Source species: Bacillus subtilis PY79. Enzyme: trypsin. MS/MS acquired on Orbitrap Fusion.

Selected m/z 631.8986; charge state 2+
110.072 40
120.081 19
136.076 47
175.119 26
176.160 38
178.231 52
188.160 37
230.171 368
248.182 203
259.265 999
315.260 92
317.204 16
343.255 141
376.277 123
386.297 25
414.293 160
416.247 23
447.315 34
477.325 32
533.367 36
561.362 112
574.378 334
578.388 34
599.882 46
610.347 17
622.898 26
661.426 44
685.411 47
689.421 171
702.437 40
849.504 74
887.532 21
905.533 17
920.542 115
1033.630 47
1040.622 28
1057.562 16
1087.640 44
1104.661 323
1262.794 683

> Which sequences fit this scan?
(tmt)-LAFQPTK(tmt)
Match confidence: 0.99

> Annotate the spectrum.
376.277 is y1 | 477.325 is y2 | 574.378 is y3 | 702.437 is y4 | 849.504 is y5 | 920.542 is y6 | 343.255 is b1 | 414.293 is b2 | 561.362 is b3 | 689.421 is b4 | 685.411 is y4-NH3 | 416.247 is y5-H2O++ | 315.260 is a1 | 386.297 is a2 | 533.367 is a3 | 661.426 is a4 | 622.898 is parent-H2O++ | 1262.794 is parent | 120.081 is Imm-F | 230.171 is intact tag